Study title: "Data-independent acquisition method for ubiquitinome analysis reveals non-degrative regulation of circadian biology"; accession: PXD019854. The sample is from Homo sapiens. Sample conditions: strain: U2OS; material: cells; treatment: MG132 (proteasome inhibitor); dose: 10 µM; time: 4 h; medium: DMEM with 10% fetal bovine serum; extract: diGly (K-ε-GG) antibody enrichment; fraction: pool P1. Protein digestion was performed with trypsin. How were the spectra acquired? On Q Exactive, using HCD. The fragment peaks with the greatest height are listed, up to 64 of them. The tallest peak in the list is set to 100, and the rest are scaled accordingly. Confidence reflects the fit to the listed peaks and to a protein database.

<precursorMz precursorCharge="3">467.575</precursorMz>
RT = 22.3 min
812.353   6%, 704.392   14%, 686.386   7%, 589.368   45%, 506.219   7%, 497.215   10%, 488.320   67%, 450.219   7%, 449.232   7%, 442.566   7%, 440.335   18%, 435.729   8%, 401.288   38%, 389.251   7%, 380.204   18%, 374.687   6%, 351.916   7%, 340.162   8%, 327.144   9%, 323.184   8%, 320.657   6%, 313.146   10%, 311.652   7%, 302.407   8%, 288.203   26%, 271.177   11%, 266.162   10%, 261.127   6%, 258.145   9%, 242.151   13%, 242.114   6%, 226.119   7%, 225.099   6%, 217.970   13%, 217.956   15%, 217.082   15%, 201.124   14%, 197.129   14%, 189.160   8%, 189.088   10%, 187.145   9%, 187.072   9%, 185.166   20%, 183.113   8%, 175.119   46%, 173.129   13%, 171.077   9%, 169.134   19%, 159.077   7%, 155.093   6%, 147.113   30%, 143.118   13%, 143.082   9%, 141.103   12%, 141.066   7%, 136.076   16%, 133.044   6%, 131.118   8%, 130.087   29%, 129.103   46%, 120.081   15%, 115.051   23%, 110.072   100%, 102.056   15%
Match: HK(+114.04)SETDTSLIR, 99%
Modifications: a diglycine remnant of ubiquitin on K2; Formula: C57H97N19O22; Intensity explained: 40%; Source protein: T-complex protein 1 subunit zeta (CCT6A, P40227); Residues: 198-208; Order not fixed by the main ion series: H1-K2, S3-T5
Peaks accounted for: 110.072 = imm. H, 488.320 = y4, 175.119 = y1, 589.368 = y5, 401.288 = y3, 288.203 = y2, 380.204 = b2, 102.056 = imm. E, 704.392 = y6, 271.177 = y2-NH3, 340.162 = b5-H2O++, 686.386 = y6-H2O, 812.353 = b6